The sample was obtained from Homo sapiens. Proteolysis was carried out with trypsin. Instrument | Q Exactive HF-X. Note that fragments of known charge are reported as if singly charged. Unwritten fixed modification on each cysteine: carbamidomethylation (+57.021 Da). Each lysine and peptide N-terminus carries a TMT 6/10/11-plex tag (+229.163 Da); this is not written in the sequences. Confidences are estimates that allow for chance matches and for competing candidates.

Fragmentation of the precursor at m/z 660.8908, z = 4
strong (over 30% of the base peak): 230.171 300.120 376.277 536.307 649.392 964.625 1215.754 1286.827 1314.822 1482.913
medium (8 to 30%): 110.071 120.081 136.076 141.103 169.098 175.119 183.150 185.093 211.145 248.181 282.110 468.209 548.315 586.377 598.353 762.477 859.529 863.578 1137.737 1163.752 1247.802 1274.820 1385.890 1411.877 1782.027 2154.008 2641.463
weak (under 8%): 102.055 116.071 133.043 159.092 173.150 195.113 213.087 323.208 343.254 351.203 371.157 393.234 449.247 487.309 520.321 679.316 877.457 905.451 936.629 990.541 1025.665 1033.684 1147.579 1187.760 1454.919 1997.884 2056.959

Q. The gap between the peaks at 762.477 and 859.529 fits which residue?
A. Observed difference: 97.052. Matching residue: proline (P). Residue mass: 97.053.

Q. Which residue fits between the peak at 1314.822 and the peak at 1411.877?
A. gap=97.055; residue=proline (P); residue mass=97.053

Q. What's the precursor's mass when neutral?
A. Multiplying (m/z − 1.00728) by 4 gives a neutral mass of 2639.534 Da.

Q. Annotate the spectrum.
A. immonium C(cam) = 133.043; immonium Y = 136.076; PA-CO internal = 141.103; PA internal = 169.098; PL-CO internal = 183.150; PS internal = 185.093; PP internal = 195.113; PL internal = 211.145; DP internal = 213.087; intact tag = 230.171; PSD-H2O internal = 282.110; PSD internal = 300.120; PPGV internal = 351.203; APSD internal = 371.157; y1 = 376.277; b1 = 393.234; PAPSD internal = 468.209; y2 = 536.307; y3 = 649.392; y4 = 762.477; y5 = 859.529; b3 = 863.578; a4 = 936.629; b4 = 964.625; a7 = 1187.760; b7 = 1215.754; a8 = 1286.827; b8 = 1314.822; b9 = 1411.877; a10 = 1454.919; b10 = 1482.913; b13 = 1782.027

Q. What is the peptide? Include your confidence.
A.
1. YIKTPPGVPAPSDPLLCK | 99%

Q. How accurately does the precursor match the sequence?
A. Expected m/z 660.8905; deviation +0.4 ppm.